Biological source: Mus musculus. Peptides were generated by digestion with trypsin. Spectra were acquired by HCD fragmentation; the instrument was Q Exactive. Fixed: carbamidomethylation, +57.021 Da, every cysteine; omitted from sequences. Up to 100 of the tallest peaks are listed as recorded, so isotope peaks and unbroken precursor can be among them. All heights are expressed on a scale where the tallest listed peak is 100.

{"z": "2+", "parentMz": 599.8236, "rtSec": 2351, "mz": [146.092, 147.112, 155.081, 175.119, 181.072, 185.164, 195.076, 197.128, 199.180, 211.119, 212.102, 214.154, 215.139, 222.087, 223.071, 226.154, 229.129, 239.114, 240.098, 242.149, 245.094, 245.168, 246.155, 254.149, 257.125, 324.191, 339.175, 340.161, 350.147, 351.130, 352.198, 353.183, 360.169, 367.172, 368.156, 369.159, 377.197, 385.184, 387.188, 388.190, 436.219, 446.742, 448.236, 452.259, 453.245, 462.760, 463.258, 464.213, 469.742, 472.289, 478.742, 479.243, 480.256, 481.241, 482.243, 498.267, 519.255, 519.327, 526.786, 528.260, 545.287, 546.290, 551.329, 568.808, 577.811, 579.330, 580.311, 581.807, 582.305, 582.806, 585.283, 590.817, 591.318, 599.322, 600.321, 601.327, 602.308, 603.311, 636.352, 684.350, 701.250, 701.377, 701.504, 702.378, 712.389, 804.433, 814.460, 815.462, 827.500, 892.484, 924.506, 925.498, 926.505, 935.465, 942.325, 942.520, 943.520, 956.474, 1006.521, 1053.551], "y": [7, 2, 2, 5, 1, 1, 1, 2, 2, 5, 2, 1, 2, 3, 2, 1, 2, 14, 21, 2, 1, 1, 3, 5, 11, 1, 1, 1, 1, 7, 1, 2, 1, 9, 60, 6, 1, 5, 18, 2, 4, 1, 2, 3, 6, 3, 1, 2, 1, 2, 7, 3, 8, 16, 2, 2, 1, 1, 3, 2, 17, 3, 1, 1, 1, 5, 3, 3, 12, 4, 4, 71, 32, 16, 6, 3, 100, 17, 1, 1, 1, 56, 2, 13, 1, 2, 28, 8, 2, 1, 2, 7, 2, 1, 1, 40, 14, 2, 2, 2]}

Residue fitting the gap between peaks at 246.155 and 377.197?
The spacing of 131.042 matches methionine (M), whose residue mass is 131.040.

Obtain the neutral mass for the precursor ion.
The m/z less the proton mass (1.00728), all multiplied by 2, is 1197.633 Da.

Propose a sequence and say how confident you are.
QQQLVGPAMAR
Confidence: 0.99
Could also be: nothing close

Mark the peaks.
155.081 = GP internal, 175.119 = y1, 214.154 = QL-CO internal, 229.129 = a2, 239.114 = b2-H2O, 240.098 = b2-NH3, 242.149 = QL internal, 246.155 = y2, 254.149 = VGP internal, 257.125 = b2, 360.169 = y3-NH3, 367.172 = b3-H2O, 368.156 = b3-NH3, 369.159 = b3-NH3 iso1, 377.197 = y3, 385.184 = b3, 448.236 = y4, 480.256 = b4-H2O, 481.241 = b4-NH3, 482.243 = b4-NH3 iso1, 498.267 = b4, 528.260 = y5-NH3, 545.287 = y5, 546.290 = y5 iso1, 579.330 = b5-H2O, 580.311 = b5-NH3, 585.283 = y6-NH3, 590.817 = parent-H2O 2+, 591.318 = parent-H2O 2+ iso1, 602.308 = y6, 603.311 = y6 iso1, 636.352 = b6-H2O, 684.350 = y7-NH3, 701.377 = y7, 702.378 = y7 iso1, 804.433 = b8-H2O, 814.460 = y8, 815.462 = y8 iso1, 925.498 = y9-NH3, 926.505 = y9-NH3 iso1, 942.520 = y9, 943.520 = y9 iso1, 1006.521 = b10-H2O, 1053.551 = y10-NH3

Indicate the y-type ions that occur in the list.
y1, y2, y3, y4, y5, y6, y7, y8 and y9.

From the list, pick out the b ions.
b2, b3 and b4.

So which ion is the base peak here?
That's y6 at m/z 602.308, in other words the last 6 residues (GPAMAR), charge 1+.

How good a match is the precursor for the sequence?
Referenced to the computed m/z of 599.8217, the error is +3.2 ppm.